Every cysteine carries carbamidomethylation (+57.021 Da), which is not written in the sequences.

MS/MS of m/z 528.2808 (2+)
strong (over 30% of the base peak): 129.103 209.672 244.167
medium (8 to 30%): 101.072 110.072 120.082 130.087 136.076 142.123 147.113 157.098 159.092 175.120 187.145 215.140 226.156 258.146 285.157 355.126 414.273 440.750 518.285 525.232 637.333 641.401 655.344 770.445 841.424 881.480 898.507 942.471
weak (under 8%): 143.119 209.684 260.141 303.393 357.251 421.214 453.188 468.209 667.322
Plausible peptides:
1. ITWHELEK [very high, 99%]
Modifications: none
Molecular formula: C49H74N12O14
Monoisotopic mass: 1054.5447 Da
Mass error: +2.2 ppm
Matched intensity: 46%
Bonds covered: 6 of 7
Neutral mass: 1054.547 Da
Order taken from the database: L6-E7
Explained peaks:
mz,ion
110.072,H immonium
129.103,y_1-H2O
130.087,y_1-NH3
147.113,y_1
159.092,W immonium
187.145,a_2
215.140,b_2
258.146,y_2-H2O
421.214,y_6²⁺
453.188,internal-WHE
518.285,y_4
637.333,y_5-H2O
655.344,y_5
667.322,b_5
841.424,y_6
942.471,y_7

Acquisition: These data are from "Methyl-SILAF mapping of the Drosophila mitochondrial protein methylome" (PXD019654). Species sampled: Drosophila melanogaster. Protease for the digest: trypsin. Acquired with HCD fragmentation.